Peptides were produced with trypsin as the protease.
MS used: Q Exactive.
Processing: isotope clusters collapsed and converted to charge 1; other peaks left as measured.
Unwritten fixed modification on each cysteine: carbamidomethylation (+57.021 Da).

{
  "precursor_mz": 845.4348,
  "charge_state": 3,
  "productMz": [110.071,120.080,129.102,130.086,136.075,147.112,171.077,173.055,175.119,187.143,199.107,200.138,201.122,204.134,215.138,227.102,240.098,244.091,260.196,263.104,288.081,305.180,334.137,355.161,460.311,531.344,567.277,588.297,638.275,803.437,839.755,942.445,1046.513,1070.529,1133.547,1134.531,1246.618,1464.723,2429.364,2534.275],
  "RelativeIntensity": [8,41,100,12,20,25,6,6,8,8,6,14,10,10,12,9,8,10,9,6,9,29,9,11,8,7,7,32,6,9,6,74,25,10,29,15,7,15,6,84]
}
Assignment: AREYLGLGASDIFAKPEQPADTGK 90%
Molecular formula: C112H176N30O37
Matched intensity: 77%
Cleavages seen: 9 of 23
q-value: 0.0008
Precursor neutral mass: 2533.283 Da
Fragment ions:
imm(F)	120.080
y1-H2O	129.102
y1-NH3	130.086
imm(Y)	136.075
y1	147.112
internal-PE-CO	199.107
internal-AK	200.138
y2	204.134
internal-PE	227.102
y3	305.180
internal-PEQ	355.161
b11 2+	567.277
y6	588.297
internal-PEQPAD	638.275
b7	803.437
prec-NH3 3+	839.755
y9	942.445
y10	1070.529
b11	1133.547
b12	1246.618
b14	1464.723
prec	2534.275